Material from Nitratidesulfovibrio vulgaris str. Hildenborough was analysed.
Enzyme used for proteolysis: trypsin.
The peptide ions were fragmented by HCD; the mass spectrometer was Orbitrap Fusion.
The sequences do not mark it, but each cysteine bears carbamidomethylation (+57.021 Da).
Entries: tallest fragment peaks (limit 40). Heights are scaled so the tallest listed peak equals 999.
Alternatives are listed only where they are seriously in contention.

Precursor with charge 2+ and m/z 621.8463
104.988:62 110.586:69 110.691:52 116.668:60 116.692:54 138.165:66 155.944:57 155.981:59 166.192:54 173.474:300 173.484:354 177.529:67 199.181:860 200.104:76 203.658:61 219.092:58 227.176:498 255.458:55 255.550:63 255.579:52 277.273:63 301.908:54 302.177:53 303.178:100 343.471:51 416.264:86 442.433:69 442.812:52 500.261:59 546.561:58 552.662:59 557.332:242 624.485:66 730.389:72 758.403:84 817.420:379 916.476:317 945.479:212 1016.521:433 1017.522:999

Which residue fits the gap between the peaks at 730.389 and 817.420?
Peak-to-peak difference 87.031; matches serine (S), residue mass 87.032.

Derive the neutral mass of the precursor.
1241.678 Da, from (m/z − 1.00728) × 2.

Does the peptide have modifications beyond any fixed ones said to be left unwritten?
No.

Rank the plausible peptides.
LLAQSNAEIAGR
Estimated confidence: 99%
Other candidates: none

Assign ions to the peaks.
199.18 is a2; 200.10 is internal AQ; 227.18 is b2; 303.18 is y3; 416.26 is y4; 730.39 is y7; 817.42 is y8; 945.48 is y9; 1016.52 is y10
Another precursor seems to contribute: ILTGTSNPELAK, 2+, precursor 622.35. Ions: 557.33 is y5; 758.40 is y7; 916.48 is y9; 1017.52 is y10